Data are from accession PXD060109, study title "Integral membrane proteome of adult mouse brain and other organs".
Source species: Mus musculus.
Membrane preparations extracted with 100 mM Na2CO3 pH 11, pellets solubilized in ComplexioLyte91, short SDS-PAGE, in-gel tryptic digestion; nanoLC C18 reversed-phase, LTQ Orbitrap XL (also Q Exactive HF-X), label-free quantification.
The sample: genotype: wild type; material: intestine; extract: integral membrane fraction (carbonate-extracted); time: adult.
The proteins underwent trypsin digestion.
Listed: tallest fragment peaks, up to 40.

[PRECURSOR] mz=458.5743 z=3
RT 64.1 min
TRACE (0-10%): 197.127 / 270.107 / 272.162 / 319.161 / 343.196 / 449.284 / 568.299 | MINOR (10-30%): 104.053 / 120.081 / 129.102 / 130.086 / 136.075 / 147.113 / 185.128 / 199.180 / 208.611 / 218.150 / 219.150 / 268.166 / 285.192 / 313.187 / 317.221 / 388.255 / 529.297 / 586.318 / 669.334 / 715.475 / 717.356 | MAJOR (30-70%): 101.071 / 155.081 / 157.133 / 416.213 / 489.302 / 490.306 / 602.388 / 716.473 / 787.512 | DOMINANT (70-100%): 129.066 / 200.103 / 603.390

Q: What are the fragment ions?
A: 147.11: y1 +K, 319.16: y3 +GD, 416.21: y4 +P, 208.61: y4++, 529.30: y5 +L, 586.32: b5, 717.36: b6 +M, 129.10: y1-H2O, 130.09: y1-NH3, 120.08: b2-H2O++, 101.07: imm. Q, 104.05: imm. M

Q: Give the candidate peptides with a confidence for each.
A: KQSIEMQLPGDK
Posterior probability: 0.99
Apparently also in the isolation window: GAALITAVAK (2+, m/z 457.79): 129.07: b2, 200.10: b3, 218.15: y2, 313.19: b4, 317.22: y3, 388.26: y4, 489.30: y5, 602.39: y6, 715.48: y7